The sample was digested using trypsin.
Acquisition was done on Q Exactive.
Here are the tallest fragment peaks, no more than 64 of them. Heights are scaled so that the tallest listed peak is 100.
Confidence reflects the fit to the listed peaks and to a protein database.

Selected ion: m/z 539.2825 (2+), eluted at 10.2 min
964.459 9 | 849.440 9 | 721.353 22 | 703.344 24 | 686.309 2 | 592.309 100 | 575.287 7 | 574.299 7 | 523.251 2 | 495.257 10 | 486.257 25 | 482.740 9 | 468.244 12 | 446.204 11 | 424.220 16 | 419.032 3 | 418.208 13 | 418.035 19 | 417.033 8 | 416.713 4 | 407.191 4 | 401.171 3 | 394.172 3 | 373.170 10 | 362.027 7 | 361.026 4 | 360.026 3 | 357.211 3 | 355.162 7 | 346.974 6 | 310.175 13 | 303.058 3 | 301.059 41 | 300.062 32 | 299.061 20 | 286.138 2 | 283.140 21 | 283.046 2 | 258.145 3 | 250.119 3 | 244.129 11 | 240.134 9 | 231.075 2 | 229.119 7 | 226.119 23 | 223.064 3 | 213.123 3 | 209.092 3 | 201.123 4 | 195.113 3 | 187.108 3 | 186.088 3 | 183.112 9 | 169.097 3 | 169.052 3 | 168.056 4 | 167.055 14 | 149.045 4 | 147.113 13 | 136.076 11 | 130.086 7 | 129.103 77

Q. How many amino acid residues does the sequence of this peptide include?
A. The peptide has 9 residues.

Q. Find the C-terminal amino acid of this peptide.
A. K (lysine).

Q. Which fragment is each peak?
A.
592.309 y5
129.103 y1-H2O
486.257 b4
703.344 y6-H2O
721.353 y6
283.140 PAN internal
424.220 y3
147.113 y1
310.175 y2
468.244 b4-H2O
136.076 immonium Y
446.204 PANY internal
244.129 DK internal
373.170 DKE internal
495.257 y4
482.740 y8²⁺
240.134 KE-H2O internal
849.440 y7
130.086 y1-NH3
575.287 y5-NH3
229.119 b2
355.162 DKE-H2O internal
201.123 a2
416.713 y7-NH3²⁺
407.191 y3-NH3
186.088 AN internal
258.145 KE internal
169.097 PA internal
357.211 b3

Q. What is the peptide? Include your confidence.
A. LDKEPANYK
Posterior probability: 99%